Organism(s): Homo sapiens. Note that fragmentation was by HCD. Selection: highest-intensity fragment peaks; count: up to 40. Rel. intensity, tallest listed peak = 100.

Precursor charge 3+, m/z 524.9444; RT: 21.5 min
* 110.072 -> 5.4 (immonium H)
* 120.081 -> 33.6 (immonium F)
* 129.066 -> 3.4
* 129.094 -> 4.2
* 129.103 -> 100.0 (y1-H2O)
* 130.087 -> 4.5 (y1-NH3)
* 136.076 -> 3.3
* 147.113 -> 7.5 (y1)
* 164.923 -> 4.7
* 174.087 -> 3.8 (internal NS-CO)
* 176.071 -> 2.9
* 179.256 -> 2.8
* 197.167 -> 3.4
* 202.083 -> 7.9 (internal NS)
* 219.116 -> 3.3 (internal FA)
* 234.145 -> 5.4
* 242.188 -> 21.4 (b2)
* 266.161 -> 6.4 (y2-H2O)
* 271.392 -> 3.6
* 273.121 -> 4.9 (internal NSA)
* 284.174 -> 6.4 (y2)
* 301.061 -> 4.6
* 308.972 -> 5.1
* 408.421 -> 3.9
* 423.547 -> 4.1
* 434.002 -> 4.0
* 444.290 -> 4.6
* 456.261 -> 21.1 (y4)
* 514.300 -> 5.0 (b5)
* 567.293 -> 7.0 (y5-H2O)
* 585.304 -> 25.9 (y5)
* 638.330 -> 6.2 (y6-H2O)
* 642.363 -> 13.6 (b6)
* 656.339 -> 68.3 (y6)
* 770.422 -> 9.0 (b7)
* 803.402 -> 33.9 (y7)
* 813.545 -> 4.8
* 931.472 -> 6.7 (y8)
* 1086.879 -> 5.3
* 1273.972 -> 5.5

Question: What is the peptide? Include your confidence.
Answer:
#1 LKNSAQQFAETAHK (99%)

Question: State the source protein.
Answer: Syntaxin-binding protein 6 (STXBP6, Q8NFX7), residues 190 to 203.

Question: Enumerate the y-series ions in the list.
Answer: y1, y2, y4, y5, y6, y7 and y8.

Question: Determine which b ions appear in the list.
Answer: b2, b5, b6 and b7.

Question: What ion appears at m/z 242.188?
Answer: The identity of the m/z 242.188 peak is b2: the first 2 residues (LK), charge 1+.